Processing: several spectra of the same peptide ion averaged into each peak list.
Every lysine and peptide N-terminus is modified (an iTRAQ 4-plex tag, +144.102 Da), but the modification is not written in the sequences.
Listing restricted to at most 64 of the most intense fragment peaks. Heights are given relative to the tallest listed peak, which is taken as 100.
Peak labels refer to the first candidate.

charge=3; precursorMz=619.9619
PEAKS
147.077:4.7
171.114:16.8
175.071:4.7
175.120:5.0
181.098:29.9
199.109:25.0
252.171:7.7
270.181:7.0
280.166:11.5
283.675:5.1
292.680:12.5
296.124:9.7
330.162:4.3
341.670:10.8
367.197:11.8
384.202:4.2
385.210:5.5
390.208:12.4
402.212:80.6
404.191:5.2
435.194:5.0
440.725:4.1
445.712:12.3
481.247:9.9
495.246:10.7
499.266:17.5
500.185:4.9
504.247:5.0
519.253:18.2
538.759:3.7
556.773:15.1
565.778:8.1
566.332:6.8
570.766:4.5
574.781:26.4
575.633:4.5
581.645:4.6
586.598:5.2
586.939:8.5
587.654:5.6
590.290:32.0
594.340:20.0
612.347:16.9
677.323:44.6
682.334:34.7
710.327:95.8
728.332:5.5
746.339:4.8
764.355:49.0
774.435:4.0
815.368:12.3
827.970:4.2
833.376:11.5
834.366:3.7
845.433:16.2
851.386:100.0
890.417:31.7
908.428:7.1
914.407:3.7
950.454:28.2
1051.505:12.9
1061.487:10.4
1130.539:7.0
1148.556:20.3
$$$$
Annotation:
y8 851.386
b5 710.327
b3-H3PO4 402.212
y7 764.355
y6 677.323
a5 682.334
y5 590.290
b7-H2O 890.417
internal-PT-H2O 181.098
y9 950.454
y11 2+ 574.781
internal-PT 199.109
y11 1148.556
y4 519.253
b4-H3PO4 499.266
b5-H3PO4 612.347
internal-PT-CO 171.114
y10 1051.505
y3 390.208
y8-H2O 833.376
y11-H2O 2+ 565.778
b7 908.428
y11-H2O 1130.539
internal-PTVS 385.210
y1 175.120
b3 500.185
y7-H2O 746.339
internal-SS-CO 147.077
internal-SS 175.071
y6-H2O 2+ 330.162
y8-NH3 834.366
Possible peptides:
1. SST(ph)PLPTVSSSAENTR (prob. 0.45)
2. SS(ph)TPLPTVSSSAENTR (prob. 0.40)
3. S(ph)STPLPTVSSSAENTR (prob. 0.15)
Localization is not certain.
Protein match: Lamina-associated polypeptide 2, isoforms alpha/zeta (Tmpo, Q61033)

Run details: Taxon: Mus musculus. Tandem mass spectra were obtained by HCD.